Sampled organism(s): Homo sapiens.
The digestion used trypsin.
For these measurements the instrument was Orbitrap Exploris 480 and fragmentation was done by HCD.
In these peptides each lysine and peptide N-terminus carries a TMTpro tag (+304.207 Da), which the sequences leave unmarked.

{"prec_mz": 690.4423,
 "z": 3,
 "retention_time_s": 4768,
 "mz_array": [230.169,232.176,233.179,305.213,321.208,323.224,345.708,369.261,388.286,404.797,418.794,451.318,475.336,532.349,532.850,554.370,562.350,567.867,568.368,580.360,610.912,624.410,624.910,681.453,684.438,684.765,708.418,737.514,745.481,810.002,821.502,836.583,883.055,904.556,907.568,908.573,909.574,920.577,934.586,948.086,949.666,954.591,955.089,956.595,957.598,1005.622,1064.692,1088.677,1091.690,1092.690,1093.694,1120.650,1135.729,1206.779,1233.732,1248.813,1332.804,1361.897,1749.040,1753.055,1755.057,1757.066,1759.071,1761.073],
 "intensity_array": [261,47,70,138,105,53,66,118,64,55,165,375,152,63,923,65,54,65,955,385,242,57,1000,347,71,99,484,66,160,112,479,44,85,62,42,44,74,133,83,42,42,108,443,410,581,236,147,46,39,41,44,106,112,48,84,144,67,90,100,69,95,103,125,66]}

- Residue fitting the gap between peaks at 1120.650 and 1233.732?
  Observed 113.082, residue mass 113.084, matched to leucine or isoleucine (L/I).

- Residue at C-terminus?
  Lysine (K)

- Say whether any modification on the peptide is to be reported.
  No, nothing to report.

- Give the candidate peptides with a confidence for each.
    KVLDAIIQEK: 99%

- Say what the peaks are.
  451.318 (y1); 580.360 (y2); 708.418 (y3); 821.502 (y4); 934.586 (y5); 1005.622 (y6); 1120.650 (y7); 1233.732 (y8); 1332.804 (y9); 737.514 (b1); 369.261 (b1^2); 836.583 (b2); 418.794 (b2^2); 949.666 (b3); 475.336 (b3^2); 1064.692 (b4); 532.850 (b4^2); 1135.729 (b5); 568.368 (b5^2); 1248.813 (b6); 624.910 (b6^2); 1361.897 (b7); 681.453 (b7^2); 745.481 (b8^2); 810.002 (b9^2); 562.350 (y2-H2O); 345.708 (y3-H2O^2); 684.438 (precursor-H2O^3); 684.765 (precursor-NH3^3); 305.213 (whole tag)

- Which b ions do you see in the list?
  b1, b2, b3, b4, b5, b6, b7, b8 and b9.

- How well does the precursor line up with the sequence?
  Calculated m/z 690.4432 implies an error of -1.3 ppm.